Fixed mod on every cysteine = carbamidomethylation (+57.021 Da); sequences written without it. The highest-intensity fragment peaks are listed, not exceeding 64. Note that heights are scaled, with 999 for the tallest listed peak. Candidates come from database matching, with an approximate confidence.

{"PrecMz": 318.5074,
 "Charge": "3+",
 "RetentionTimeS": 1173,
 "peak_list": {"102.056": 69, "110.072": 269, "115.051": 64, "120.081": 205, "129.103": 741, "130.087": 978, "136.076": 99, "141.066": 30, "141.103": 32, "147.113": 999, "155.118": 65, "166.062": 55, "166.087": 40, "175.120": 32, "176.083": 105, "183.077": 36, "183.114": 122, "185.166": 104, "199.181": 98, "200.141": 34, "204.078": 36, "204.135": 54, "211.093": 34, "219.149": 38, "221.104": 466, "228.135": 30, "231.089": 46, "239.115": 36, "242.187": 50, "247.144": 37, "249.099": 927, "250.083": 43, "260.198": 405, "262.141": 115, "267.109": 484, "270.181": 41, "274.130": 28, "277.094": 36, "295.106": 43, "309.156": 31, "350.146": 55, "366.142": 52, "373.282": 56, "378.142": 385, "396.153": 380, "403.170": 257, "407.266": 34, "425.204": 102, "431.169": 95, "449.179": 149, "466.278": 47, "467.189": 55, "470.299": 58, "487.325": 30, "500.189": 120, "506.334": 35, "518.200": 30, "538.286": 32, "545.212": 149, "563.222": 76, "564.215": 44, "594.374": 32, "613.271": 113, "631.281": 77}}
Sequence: EHEANLIK
Probability: 99%
Molecular formula: C41H68N12O14; Precursor error: +2.7 ppm; Share of listed intensity explained: 65%; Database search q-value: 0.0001; Observed mass: 952.500 Da; Order not fixed by the main ion series: E1-H2
Peak identities:
ion	m/z
a1	102.056
imm. H	110.072
y1-H2O	129.103
y1-NH3	130.087
y1	147.113
internal-NL-CO	200.141
internal-NL	228.135
a2	239.115
y2-H2O	242.187
b2-H2O	249.099
y2	260.198
b2	267.109
y3	373.282
b3-H2O	378.142
b3	396.153
b4-H2O	449.179
b4	467.189
y4-NH3	470.299
y4	487.325
b5-H2O	563.222

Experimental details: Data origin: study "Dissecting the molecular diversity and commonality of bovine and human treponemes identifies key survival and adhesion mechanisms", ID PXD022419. Recorded for this sample: material: cell pellet. The protein sample was treated with trypsin for digestion. The measurements were made on Q Exactive.